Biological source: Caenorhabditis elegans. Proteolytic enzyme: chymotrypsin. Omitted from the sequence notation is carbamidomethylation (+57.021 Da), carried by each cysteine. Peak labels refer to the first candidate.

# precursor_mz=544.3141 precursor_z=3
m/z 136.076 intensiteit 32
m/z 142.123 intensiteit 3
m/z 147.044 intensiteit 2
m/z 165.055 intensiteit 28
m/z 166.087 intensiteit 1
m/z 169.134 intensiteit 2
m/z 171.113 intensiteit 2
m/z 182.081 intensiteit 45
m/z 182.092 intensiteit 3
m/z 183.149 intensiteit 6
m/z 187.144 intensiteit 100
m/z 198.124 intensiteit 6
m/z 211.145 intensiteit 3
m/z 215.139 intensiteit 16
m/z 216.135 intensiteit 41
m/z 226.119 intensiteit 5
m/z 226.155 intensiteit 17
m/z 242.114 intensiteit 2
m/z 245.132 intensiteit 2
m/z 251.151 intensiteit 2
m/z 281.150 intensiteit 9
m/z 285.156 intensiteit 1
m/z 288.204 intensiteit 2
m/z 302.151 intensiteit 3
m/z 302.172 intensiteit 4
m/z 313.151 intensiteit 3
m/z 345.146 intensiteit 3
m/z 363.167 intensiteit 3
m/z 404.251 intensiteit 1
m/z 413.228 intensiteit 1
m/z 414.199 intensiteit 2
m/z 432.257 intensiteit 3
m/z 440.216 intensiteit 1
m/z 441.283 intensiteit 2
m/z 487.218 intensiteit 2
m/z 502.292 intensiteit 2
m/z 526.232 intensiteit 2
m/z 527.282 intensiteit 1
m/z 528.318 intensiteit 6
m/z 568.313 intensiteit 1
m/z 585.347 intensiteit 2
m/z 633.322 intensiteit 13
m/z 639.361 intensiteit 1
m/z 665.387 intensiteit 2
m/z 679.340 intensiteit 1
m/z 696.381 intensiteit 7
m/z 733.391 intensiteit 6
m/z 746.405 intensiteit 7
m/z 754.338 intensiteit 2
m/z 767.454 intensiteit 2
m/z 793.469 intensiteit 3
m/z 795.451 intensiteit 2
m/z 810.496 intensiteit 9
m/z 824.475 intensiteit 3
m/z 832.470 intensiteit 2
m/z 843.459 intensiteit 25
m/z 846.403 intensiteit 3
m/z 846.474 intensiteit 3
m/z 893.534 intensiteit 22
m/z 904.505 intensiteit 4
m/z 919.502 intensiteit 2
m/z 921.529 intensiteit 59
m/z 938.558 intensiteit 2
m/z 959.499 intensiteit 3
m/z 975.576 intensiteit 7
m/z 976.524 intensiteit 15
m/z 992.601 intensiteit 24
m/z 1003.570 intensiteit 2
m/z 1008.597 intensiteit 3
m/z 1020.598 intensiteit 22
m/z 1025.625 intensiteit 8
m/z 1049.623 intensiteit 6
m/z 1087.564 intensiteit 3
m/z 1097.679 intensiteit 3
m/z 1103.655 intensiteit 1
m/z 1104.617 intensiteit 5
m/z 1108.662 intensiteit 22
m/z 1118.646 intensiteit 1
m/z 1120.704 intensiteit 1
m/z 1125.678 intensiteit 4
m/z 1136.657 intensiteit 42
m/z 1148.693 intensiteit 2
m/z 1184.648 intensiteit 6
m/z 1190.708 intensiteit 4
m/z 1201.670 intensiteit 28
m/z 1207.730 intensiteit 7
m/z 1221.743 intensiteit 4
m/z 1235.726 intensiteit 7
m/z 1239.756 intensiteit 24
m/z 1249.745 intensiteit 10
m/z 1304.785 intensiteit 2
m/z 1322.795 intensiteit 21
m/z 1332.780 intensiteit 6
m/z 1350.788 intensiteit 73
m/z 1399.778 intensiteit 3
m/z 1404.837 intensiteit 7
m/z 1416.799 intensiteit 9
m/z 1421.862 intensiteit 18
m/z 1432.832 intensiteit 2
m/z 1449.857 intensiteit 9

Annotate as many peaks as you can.
136.076  imm. Y
182.081  y1
187.144  a2
198.124  PQ-CO internal
215.139  b2
216.135  SK internal
226.119  PQ internal
226.155  KP internal
281.150  y2
302.172  b3
441.283  SKPK internal
665.387  y12++
832.470  y7
919.502  y8
959.499  y9-NH3
976.524  y9
1097.679  a11
1104.617  y10
1125.678  b11
1184.648  y11-NH3
1201.670  y11
1322.795  a13
1332.780  b13-H2O
1350.788  b13
1399.778  y13-NH3
1416.799  y13
1421.862  a14
1432.832  b14-NH3
1449.857  b14

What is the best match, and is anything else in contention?
* TISKPKGSVRAPQVY [confident]

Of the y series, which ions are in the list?
y1, y2, y7, y8, y9, y10, y11, y12 and y13.